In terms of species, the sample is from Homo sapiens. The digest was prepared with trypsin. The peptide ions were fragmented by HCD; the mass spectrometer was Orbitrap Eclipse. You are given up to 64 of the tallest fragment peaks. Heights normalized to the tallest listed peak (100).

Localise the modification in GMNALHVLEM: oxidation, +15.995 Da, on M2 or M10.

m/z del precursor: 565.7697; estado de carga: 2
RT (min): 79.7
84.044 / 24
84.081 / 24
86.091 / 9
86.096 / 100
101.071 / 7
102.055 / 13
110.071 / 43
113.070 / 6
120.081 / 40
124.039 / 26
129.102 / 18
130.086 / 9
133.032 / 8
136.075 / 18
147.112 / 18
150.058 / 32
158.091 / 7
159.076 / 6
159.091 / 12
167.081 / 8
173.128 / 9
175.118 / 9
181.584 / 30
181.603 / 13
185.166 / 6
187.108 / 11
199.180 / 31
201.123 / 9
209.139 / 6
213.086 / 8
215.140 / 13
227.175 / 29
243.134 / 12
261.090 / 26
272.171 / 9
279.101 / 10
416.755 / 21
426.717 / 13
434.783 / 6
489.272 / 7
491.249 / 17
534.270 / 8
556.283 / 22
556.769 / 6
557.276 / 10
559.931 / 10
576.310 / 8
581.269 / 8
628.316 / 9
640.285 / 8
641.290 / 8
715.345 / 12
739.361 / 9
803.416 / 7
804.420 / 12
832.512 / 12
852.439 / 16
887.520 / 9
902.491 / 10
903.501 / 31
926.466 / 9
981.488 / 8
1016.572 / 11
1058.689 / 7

On the basis of y1 at 150.058, y4 at 491.249 and b8 at 852.439, the site that fits is M2, not M10. Localized to M2: GM(ox)NALHVLEM.

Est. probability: 0.99
Annotation:
mz,ion
84.04,E-18 immonium
86.10,L/I immonium
102.06,E immonium
110.07,H immonium
150.06,y1
261.09,y2-18
279.10,y2
426.72,b8(2+)
491.25,y4
556.77,precursor-18(2+)
628.32,y5
640.29,b6
739.36,b7
852.44,b8
926.47,y8
981.49,b9